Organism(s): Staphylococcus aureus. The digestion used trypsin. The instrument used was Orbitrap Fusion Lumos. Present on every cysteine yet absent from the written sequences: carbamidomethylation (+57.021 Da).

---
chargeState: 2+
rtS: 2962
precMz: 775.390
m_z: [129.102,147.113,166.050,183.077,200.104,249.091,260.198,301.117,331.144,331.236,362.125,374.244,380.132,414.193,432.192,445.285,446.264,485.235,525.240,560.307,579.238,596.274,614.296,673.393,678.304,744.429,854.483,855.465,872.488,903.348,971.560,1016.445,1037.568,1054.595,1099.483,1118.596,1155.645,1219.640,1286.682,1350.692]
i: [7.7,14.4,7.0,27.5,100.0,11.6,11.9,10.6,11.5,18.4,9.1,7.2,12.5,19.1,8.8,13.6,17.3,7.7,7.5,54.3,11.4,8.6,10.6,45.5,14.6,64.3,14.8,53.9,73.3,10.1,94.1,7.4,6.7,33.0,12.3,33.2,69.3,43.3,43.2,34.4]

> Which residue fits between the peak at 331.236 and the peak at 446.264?
That is a gap of 115.028, so it matches aspartate (D) (residue mass 115.027).

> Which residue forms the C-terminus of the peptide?
Lysine, i.e. K.

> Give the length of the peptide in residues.
Number of residues: 14.

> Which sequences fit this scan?
AQMTM(+15.99)VQAINDALK
Conf.: 0.99

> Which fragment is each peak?
129.102 = y1-H2O | 147.113 = y1 | 183.077 = b2-NH3 | 200.104 = b2 | 249.091 = internal TM(+15.99) | 260.198 = y2 | 301.117 = internal NDA | 331.144 = b3 | 331.236 = y3 | 362.125 = internal MTM(+15.99)-H2O | 380.132 = internal MTM(+15.99) | 432.192 = b4 | 446.264 = y4 | 560.307 = y5 | 614.296 = b6-CH4SO | 673.393 = y6 | 678.304 = b6 | 744.429 = y7 | 854.483 = y8-H2O | 855.465 = y8-NH3 | 872.488 = y8 | 971.560 = y9 | 1054.595 = y10-CH4SO | 1118.596 = y10 | 1155.645 = y11-CH4SO | 1219.640 = y11 | 1286.682 = y12-CH4SO | 1350.692 = y12

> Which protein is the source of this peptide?
Pyruvate dehydrogenase E1 component subunit beta (pdhB, P0A0A3), residues 2 to 15 (shared; other genes: 3).

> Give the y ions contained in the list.
y1, y2, y3, y4, y5, y6, y7, y8, y9, y10, y11 and y12.

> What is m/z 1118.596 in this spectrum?
The signal at m/z 1118.596 is annotated y10: the last 10 residues (MVQAINDALK), charge 1+.